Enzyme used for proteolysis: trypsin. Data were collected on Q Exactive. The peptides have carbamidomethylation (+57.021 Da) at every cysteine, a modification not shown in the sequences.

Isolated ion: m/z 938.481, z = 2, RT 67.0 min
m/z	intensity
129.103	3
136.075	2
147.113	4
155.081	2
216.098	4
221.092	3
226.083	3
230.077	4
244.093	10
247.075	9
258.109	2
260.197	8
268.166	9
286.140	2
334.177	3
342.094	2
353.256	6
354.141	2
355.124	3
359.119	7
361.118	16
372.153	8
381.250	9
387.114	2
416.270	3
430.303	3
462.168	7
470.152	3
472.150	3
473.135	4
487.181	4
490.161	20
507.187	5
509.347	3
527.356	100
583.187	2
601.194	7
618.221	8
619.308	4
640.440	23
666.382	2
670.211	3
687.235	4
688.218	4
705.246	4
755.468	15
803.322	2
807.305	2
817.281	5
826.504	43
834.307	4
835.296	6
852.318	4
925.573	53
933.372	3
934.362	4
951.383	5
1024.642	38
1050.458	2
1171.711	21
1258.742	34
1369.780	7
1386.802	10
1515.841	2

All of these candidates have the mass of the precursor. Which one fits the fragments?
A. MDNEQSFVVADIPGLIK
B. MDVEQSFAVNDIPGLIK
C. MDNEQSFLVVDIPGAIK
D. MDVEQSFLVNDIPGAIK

Chosen: A (MDNEQSFVVADIPGLIK).

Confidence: 0.99
Peak identities: 527.36: y5 | 925.57: y9 | 826.50: y8 | 1024.64: y10 | 1258.74: y12 | 640.44: y6 | 1171.71: y11 | 490.16: b4 | 361.12: b3 | 755.47: y7 | 1386.80: y13 | 244.09: internal NE | 381.25: internal IPGL | 268.17: internal IPG | 247.08: b2 | 618.22: b5 | 372.15: internal NEQ | 260.20: y2 | 462.17: a4 | 359.12: internal DNE | 1369.78: y13-NH3 | 601.19: b5-NH3 | 835.30: b7-NH3 | 951.38: b8 | 705.25: b6 | 934.36: b8-NH3 | 688.22: b6-NH3 | 147.11: y1 | 216.10: internal QS | 834.31: b7-H2O | 473.14: b4-NH3 | 852.32: b7 | 687.24: b6-H2O | 230.08: internal DN | 487.18: internal DNEQ | 226.08: internal NE-H2O | 129.10: y1-H2O | 472.15: b4-H2O | 334.18: internal SFV | 430.30: y4 | 933.37: b8-H2O | 1515.84: y14 | 286.14: internal VAD | 354.14: internal NEQ-H2O | 258.11: internal EQ | 155.08: internal PG | 1050.46: b9